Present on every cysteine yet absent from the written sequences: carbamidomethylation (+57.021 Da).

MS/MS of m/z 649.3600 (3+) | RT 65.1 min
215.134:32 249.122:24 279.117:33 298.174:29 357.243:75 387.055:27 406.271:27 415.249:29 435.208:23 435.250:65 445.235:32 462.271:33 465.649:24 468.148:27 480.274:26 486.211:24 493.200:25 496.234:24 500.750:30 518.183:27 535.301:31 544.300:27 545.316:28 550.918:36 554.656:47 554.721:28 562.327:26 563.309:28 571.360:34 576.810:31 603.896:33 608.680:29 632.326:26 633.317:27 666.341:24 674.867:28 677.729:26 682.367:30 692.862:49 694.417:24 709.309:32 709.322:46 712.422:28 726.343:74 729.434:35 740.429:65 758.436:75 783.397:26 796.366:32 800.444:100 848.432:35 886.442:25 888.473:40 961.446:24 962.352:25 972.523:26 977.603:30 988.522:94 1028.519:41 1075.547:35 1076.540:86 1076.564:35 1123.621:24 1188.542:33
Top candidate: TLTFVPVISTSETNVPLK (90%)
Mods: none
Share of listed intensity explained: 26%
Cleavages seen: 7 of 17
Cleavage: one end was not made by the enzyme
Residues whose order the peaks leave open: T1-L2, T3-V5, P6-V7, T10-S11, E12-V15, P16-K18
Peaks accounted for:
215.13: b2
298.17: b3-H2O
357.24: y3
445.24: b4-H2O
544.30: b5-H2O
562.33: b5
740.43: b7-H2O
758.44: b7
800.44: y7
988.52: y9
1075.55: y10

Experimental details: Sample details: organism: Macaca fascicularis; material: sperm. The protein sample was treated with trypsin for digestion. Instrument used: timsTOF Pro.